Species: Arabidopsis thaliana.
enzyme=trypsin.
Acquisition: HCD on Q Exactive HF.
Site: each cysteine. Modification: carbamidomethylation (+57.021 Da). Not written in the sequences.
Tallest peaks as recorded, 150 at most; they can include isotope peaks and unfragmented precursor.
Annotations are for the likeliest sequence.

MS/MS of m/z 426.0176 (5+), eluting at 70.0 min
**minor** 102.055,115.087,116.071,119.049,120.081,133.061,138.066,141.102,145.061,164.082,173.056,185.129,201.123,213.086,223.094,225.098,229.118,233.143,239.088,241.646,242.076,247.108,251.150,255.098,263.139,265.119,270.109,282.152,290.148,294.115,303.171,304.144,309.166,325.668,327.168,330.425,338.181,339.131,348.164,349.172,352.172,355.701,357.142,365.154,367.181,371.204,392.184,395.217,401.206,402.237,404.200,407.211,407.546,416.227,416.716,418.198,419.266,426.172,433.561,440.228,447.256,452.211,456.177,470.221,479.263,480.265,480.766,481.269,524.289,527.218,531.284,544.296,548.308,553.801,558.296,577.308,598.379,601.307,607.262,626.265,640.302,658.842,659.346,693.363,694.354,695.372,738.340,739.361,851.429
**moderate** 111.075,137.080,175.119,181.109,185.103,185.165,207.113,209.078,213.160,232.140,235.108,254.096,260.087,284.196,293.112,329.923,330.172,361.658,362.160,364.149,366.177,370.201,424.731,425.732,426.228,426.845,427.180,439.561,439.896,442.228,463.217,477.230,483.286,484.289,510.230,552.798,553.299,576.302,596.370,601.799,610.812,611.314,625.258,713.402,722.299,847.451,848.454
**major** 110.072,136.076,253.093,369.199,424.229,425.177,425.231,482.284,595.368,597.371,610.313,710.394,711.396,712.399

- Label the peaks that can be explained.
  E immonium: 102.06
H immonium: 110.07
H immonium iso1: 111.08
Y immonium: 136.08
Y immonium iso1: 137.08
int. GS: 145.06
int. N[Deamidated]G: 173.06
y1: 175.12
y3++: 185.10
int. LA: 185.13
a2: 185.17
int. SL: 201.12
int. AY-CO: 207.11
int. PN[Deamidated]: 213.09
b2: 213.16
int. HD-CO: 225.10
int. DI: 229.12
y2: 232.14
y2 iso1: 233.14
int. AY: 235.11
y4++: 241.65
int. N[Deamidated]GS-H2O: 242.08
int. LH: 251.15
int. HD: 253.09
int. N[Deamidated]GS: 260.09
int. YE-CO: 265.12
int. PN[Deamidated]G: 270.11
b3: 284.20
int. YE: 293.11
int. YE iso1: 294.12
int. SLH: 338.18
y3-NH3: 352.17
y6++: 355.70
int. PN[Deamidated]GS: 357.14
int. AYE: 364.15
int. AYE iso1: 365.15
int. LHD: 366.18
y3: 369.20
y3 iso1: 370.20
y3 iso2: 371.20
y11+++: 407.21
y11+++ iso1: 407.55
a4: 419.27
y7++: 424.23
y7++ iso1: 424.73
y12+++: 439.56
y12+++ iso1: 439.90
y12+++ iso2: 440.23
b4: 447.26
int. YEY: 456.18
int. PN[Deamidated]GSL: 470.22
int. LAYE: 477.23
int. LHDI: 479.26
y8++: 480.77
y8++ iso1: 481.27
y4: 482.28
y4 iso1: 483.29
y4 iso2: 484.29
y9++: 524.29
a5: 548.31
y10++: 552.80
y10++ iso1: 553.30
y10++ iso2: 553.80
b5-H2O: 558.30
b5: 576.30
b5 iso1: 577.31
y5: 595.37
y5 iso1: 596.37
y11-H2O++: 601.31
y11-NH3++: 601.80
y11++: 610.31
y11++ iso1: 610.81
y11++ iso2: 611.31
y12++: 658.84
y12++ iso1: 659.35
y6-NH3: 693.36
y13++: 694.35
y6: 710.39
y6 iso1: 711.40
b6: 739.36
y7: 847.45
y7 iso1: 848.45

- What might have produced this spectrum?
  VLAYEYAPN[Deamidated]GSLHDILHGR
Estimated confidence: 0.99
Alternatives: none